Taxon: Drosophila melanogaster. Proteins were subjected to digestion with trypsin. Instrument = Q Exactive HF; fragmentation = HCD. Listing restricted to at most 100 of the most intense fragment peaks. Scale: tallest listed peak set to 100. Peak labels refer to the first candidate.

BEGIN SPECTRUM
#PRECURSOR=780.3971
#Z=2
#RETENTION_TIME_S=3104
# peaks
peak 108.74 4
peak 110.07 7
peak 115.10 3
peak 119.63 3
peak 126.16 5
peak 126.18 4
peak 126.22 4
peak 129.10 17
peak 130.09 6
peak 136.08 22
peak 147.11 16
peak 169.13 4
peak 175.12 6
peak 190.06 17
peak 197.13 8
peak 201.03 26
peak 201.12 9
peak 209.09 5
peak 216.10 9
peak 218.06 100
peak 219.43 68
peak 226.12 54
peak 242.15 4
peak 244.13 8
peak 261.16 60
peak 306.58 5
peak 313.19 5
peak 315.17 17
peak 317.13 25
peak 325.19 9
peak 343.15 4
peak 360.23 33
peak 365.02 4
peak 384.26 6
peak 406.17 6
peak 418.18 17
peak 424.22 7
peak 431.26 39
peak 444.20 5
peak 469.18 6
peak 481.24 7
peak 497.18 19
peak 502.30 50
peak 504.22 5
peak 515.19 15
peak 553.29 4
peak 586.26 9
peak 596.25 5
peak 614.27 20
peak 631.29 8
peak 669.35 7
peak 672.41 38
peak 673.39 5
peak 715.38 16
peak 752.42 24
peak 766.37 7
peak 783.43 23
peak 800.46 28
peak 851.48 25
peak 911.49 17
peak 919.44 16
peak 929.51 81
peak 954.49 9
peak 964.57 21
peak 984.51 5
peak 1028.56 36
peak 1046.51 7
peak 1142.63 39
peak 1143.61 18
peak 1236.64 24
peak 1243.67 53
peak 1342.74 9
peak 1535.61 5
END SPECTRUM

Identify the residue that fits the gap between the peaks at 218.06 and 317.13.
gap=99.07; residue=valine (V); residue mass=99.07

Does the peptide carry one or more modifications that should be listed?
The answer is yes: carbamidomethylation on C2.

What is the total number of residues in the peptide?
15 residues in total.

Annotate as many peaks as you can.
129.10 y1-H2O; 130.09 y1-NH3; 147.11 y1; 190.06 a2; 201.12 int. VT; 216.10 int. TN; 218.06 b2; 242.15 int. GLA; 244.13 y2-NH3; 261.16 y2; 313.19 int. GLAA; 315.17 int. VTN; 317.13 b3; 360.23 y3; 418.18 b4; 431.26 y4; 502.30 y5; 515.19 b5-NH3; 614.27 b6-NH3; 631.29 b6; 672.41 y7; 783.43 y8-NH3; 800.46 y8; 911.49 y9-H2O; 929.51 y9; 1142.63 y11; 1243.67 y12; 1342.74 y13

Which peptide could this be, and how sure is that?
- GC(+57.02)VTNVEQGLAAVNK, 0.99

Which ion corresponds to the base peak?
The signal at m/z 218.06 corresponds to b2, namely the first 2 residues (GC), charge 1+.

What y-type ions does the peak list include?
y1, y2, y3, y4, y5, y7, y8, y9, y11, y12 and y13.

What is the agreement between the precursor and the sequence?
A theoretical m/z of 780.3959 puts the error at +1.5 ppm.

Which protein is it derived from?
Acetyl-CoA carboxylase, isoform A (Acc, A1Z784), residues 426 to 440; it is shared, with other genes numbering 1.